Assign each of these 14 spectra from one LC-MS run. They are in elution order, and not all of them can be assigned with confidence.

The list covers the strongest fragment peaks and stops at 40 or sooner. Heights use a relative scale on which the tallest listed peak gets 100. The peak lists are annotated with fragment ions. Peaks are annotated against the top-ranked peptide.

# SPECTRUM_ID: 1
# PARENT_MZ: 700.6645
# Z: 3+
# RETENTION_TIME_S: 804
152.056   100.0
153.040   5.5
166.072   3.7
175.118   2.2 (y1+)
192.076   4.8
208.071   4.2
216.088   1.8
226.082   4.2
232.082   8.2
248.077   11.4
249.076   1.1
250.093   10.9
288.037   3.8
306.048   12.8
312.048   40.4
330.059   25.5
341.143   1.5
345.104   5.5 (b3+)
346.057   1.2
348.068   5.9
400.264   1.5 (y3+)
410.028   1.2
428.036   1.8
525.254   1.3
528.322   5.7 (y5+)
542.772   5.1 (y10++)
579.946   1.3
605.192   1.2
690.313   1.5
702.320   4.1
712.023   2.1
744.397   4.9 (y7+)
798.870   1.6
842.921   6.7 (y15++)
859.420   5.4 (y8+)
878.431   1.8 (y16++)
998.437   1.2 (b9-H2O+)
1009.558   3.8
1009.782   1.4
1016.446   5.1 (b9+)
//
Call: DNDAPRPYSPQDSEGAPKR
Confidence: 0.90
Chemical formula: C87H134N28O33
Order taken from the database: D1-D3, P5-S9, P10-Q11, S13-E14, G15-A16, P17-K18

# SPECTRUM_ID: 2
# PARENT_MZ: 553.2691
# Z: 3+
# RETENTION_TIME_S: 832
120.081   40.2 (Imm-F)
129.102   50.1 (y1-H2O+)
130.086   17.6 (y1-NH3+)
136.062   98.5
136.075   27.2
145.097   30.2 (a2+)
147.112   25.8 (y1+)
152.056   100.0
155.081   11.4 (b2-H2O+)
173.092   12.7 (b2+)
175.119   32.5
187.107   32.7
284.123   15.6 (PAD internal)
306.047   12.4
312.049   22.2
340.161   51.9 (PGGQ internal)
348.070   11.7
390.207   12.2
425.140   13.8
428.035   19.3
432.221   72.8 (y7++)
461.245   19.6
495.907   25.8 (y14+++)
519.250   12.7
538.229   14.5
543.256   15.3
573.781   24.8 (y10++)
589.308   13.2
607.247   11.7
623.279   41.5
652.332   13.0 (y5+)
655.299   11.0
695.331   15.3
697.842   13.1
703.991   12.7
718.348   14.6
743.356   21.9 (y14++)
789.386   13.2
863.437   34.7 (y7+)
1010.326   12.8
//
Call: TAPGGQPADPNFDRSK
Confidence: 0.90
Chemical formula: C70H108N22O25
Order taken from the database: T1-A2, P3-Q6, P7-D9, P10-N11, F12-S15

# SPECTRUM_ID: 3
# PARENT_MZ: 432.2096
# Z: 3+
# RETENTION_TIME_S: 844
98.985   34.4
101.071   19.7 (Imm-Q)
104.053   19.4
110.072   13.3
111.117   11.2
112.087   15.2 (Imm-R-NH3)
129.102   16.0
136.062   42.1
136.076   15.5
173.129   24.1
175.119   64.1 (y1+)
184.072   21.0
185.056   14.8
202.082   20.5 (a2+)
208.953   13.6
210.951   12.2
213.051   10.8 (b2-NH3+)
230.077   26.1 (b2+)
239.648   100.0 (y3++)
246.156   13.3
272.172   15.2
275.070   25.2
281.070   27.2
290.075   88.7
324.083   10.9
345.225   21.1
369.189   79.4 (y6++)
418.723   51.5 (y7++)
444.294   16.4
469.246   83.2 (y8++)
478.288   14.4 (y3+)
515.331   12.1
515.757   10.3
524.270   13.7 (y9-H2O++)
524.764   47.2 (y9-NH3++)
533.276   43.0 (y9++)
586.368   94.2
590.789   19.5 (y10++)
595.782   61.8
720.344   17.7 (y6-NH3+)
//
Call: NDQTVGSDFRR
Confidence: 0.99
Chemical formula: C52H83N19O20
Order taken from the database: G6-D8, F9-R10

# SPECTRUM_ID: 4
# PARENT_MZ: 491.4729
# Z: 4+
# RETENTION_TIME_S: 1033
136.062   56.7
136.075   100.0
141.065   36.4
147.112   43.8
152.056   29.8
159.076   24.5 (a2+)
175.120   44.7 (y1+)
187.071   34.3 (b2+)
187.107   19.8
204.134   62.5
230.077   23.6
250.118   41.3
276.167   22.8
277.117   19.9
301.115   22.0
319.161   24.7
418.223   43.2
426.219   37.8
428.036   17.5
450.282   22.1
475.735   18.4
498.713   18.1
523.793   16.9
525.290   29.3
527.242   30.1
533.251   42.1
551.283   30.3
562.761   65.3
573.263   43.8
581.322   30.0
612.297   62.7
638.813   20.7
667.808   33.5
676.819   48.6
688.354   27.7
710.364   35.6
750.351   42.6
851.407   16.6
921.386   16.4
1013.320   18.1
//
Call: DADFSNADINHANFQGAR
Confidence: 0.60

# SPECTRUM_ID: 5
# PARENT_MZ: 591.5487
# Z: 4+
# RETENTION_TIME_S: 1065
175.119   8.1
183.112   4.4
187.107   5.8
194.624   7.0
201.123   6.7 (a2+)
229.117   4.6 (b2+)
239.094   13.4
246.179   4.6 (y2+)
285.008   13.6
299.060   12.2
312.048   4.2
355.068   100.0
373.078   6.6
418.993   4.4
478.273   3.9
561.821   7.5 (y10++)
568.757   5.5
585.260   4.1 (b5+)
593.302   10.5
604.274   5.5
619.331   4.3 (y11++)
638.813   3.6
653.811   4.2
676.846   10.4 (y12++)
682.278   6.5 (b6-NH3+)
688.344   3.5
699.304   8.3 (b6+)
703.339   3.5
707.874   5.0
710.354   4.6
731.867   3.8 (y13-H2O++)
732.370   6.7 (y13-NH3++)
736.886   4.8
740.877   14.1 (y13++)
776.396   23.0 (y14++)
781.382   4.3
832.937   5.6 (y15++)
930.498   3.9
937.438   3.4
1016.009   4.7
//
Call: LDQNNNLAQDDLRDGQHAVVK
Confidence: 0.90
Chemical formula: C97H159N33O36
Order taken from the database: L1-D2, Q3-N5, L12-V19, V20-K21

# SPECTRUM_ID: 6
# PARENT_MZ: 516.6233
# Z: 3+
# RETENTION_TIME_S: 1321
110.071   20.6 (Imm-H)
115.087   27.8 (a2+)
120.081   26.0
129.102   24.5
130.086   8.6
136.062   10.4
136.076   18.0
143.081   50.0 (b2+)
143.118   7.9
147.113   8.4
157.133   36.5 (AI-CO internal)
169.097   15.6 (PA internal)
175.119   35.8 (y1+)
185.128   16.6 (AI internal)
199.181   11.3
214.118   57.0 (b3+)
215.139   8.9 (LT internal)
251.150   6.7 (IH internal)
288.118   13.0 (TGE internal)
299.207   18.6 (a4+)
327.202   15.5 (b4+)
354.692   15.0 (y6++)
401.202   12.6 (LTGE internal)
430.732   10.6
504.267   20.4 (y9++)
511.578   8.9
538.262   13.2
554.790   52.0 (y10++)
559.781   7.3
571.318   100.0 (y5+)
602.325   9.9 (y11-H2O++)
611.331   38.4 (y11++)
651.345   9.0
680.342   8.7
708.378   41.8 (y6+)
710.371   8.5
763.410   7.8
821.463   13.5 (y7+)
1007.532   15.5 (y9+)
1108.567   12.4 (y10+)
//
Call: AAAILTGEIHPALDR
Confidence: 0.99
Chemical formula: C68H114N20O21
Order taken from the database: G7-E8, P11-D14

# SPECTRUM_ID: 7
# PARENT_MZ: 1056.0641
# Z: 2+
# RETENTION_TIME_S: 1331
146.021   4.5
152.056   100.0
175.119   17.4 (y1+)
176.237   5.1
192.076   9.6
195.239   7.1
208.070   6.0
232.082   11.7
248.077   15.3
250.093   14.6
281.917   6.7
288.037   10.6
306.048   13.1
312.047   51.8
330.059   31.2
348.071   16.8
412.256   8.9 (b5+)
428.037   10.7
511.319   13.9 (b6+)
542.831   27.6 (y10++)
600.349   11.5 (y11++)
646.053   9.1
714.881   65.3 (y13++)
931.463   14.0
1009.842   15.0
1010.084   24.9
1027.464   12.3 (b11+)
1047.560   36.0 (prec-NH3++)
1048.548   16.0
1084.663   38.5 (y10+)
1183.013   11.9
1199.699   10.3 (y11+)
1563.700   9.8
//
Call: ALAGVVGDNDDQTAGIAIVRR
Confidence: 0.90
Chemical formula: C88H151N29O31
Order taken from the database: A1-V5, G7-D8, N9-D10, Q12-R20

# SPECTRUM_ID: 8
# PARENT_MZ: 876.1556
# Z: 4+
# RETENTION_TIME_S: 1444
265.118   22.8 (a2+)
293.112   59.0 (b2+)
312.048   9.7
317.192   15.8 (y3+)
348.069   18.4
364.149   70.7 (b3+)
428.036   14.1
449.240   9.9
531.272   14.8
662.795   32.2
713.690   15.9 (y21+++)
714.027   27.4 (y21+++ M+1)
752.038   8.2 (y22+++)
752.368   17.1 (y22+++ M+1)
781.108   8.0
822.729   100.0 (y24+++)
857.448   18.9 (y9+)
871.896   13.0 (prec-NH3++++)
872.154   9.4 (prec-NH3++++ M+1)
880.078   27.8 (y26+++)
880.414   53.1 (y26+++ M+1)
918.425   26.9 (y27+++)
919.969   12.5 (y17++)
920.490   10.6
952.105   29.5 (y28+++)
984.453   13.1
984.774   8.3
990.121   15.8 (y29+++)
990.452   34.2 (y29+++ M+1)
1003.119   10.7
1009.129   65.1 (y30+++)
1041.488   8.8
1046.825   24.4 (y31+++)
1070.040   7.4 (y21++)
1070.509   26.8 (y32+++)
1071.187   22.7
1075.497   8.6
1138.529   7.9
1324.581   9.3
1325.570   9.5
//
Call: YEALGNTDGDPDDAGGDSARWRLPDVSPAADAAR
Confidence: 0.90
Chemical formula: C146H221N45O56
Order taken from the database: Y1-E2, G9-D10, P11-D12, A14-D17, S18-D25, V26-D31, A32-R34

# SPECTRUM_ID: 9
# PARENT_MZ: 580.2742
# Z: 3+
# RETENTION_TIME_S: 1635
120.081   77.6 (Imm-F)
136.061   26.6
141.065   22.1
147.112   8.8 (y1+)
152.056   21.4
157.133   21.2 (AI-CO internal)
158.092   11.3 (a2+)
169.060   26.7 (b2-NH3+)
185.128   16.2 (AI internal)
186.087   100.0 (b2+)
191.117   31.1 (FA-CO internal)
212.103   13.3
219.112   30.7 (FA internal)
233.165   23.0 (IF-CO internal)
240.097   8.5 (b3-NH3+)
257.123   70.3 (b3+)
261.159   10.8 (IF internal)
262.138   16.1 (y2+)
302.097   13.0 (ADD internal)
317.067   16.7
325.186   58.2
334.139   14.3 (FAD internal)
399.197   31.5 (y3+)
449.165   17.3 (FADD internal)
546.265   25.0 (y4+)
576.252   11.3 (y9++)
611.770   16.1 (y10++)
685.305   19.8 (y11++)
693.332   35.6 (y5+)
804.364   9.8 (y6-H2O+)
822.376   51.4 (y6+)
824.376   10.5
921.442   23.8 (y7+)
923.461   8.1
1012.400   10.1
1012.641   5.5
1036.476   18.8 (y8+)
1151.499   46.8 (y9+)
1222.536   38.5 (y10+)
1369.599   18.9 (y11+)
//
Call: ANAIFADDVEFFHDK
Confidence: 0.99
Chemical formula: C80H111N19O25
Order taken from the database: A1-N2

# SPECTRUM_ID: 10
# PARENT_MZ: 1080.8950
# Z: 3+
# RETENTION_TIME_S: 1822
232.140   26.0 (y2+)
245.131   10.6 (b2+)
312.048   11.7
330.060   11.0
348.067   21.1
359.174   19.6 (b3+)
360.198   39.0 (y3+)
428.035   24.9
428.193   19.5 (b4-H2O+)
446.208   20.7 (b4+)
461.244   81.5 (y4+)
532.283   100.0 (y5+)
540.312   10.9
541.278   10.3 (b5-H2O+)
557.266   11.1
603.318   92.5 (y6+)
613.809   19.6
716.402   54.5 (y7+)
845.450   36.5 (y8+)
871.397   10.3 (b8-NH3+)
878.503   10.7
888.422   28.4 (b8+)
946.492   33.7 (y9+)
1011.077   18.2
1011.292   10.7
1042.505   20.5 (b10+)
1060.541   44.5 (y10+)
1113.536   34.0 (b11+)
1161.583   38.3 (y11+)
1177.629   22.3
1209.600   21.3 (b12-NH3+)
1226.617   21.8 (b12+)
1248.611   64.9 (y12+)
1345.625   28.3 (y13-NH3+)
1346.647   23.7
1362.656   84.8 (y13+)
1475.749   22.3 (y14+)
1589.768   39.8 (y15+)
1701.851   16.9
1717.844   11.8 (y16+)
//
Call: MLNSINTNPGALLALQNLNSTNTELAATQGR
Confidence: 0.99
Chemical formula: C135H230N42O48S
Order taken from the database: M1-L2, I5-N8, P9-G10, L13-L15, G30-R31

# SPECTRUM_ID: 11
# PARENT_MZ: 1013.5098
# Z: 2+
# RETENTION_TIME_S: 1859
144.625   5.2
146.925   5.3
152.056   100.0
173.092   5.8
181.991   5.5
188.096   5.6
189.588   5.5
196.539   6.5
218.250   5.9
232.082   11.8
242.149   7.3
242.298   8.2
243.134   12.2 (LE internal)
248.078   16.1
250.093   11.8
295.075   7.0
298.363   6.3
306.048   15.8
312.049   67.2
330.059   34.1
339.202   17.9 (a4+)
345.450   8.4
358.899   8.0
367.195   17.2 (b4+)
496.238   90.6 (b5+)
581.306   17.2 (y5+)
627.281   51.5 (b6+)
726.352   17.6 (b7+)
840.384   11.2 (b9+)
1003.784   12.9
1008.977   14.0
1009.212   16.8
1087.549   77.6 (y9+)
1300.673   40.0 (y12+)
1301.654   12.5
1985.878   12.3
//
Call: (pyro)-QAALEMVGGVPVFYPEAHK
Confidence: 0.90
Chemical formula: C94H140N22O26S
Order taken from the database: Q1-L4, P11-Y14, P15-K19

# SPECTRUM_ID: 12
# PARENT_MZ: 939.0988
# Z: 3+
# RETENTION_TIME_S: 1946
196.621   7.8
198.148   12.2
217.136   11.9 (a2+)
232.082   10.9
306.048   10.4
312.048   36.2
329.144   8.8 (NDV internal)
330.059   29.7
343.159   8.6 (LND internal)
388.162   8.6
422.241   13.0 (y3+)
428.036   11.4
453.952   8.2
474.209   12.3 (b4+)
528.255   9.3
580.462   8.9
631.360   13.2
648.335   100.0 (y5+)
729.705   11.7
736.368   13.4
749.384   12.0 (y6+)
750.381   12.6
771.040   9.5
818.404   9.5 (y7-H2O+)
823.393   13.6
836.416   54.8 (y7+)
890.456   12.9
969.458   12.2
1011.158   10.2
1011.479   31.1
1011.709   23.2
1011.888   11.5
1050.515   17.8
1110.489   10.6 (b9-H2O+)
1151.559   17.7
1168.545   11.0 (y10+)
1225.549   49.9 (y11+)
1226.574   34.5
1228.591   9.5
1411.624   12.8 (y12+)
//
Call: MLNDVQTYYYIWGSNMSTPEFQK
Confidence: 0.90
Chemical formula: C128H183N29O39S2
Order taken from the database: M1-D4, V5-I11, S14-M16, P19-E20, F21-K23

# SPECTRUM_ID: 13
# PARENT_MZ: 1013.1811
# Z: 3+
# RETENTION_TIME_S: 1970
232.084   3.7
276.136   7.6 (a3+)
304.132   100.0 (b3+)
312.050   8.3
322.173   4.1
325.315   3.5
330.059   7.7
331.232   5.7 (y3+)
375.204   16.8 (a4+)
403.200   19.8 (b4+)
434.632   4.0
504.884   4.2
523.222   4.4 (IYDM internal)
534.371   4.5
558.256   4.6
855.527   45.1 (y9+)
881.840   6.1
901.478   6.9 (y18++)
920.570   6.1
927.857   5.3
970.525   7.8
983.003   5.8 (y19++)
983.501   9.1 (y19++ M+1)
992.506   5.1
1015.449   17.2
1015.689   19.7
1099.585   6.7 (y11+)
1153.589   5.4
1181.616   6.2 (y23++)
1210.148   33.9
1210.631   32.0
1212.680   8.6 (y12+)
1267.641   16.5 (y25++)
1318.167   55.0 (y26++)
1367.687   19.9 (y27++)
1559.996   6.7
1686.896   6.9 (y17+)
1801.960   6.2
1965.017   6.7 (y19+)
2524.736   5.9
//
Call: GM(ox)VVTDGGNLIYDMASGKIEDPTALAAALK
Confidence: 0.90
Chemical formula: C131H217N33O45S2
Order taken from the database: G1-V3, D6-G7, G8-I11, M14-K18, E20-D21, P22-A27, A28-K30

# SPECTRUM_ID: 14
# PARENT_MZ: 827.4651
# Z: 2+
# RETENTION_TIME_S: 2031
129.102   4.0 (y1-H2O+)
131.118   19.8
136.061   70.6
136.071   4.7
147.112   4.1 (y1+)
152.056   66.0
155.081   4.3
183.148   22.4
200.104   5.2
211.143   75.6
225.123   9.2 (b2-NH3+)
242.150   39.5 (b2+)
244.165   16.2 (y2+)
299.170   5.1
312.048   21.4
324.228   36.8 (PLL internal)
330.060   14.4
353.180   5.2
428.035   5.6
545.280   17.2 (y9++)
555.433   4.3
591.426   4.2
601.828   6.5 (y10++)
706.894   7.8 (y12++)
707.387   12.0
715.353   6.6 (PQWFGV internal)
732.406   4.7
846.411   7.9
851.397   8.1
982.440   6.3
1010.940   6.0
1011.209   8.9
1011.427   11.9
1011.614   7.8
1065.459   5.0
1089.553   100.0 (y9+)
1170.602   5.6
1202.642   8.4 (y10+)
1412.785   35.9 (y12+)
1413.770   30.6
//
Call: LQPLLPQWFGVMPK
Confidence: 0.90
Chemical formula: C81H124N18O17S
Order taken from the database: L1-Q2, P3-L4, P6-M12

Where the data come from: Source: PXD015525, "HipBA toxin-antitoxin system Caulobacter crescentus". Sample source (organism): Caulobacter vibrioides NA1000. Cells lysed by pressure disruption, TCA/acetone protein precipitation, Lys-C/trypsin digestion, SCX fractionation, Fe-IMAC phosphopeptide enrichment; nano-LC C18 reversed phase, Q Exactive data-dependent MS/MS, positive mode. Protease for the digest: trypsin. Acquisition: HCD on Q Exactive.